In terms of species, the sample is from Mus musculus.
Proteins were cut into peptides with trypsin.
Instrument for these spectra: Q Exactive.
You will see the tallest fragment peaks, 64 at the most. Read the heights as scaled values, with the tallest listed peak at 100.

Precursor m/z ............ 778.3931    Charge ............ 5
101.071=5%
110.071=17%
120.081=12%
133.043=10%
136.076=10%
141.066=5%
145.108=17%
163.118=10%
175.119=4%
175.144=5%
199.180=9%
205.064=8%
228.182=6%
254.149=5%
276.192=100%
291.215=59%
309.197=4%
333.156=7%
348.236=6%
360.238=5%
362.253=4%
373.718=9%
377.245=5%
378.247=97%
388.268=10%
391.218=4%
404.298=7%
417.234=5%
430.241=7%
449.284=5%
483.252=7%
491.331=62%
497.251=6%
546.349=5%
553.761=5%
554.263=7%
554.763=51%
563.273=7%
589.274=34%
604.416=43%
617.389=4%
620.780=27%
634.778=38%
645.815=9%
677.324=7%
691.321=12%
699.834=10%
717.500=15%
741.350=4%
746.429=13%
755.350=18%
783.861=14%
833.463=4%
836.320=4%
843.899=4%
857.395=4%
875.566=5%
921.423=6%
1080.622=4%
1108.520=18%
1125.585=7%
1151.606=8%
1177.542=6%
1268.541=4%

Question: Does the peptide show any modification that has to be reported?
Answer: Yes. What should be reported: an iTRAQ 4-plex tag on the N-terminus, an iTRAQ 4-plex tag on K1, carbamidomethylation on C6, carbamidomethylation on C8, oxidation on M26 and an iTRAQ 4-plex tag on K33.

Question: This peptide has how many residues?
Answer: Residue count: 33.

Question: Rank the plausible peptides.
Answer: (itraq4)-K(itraq4)EAESC(cam)DC(cam)LQGFQLTHSLGGGTGSGM(ox)GTLLISK(itraq4)
Estimated confidence: 0.99

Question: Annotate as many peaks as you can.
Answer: immonium Q (101.07), immonium H (110.07), immonium F (120.08), immonium C(cam) (133.04), cleaved tag (145.11), int. GM(ox) (205.06), y1 (291.22), b3(2+) (309.20), int. QGF (333.16), y2-H2O (360.24), b4(2+) (373.72), y2 (378.25), b5(2+) (417.23), y3 (491.33), b6(2+) (497.25), b2 (546.35), b7(2+) (554.76), y4 (604.42), b3 (617.39), b8(2+) (634.78), b9(2+) (691.32), y5 (717.50), b4 (746.43), b10(2+) (755.35), b11(2+) (783.86), b5 (833.46), b12(2+) (857.40), y7 (875.57), b13(2+) (921.42), b7 (1108.52), b8 (1268.54)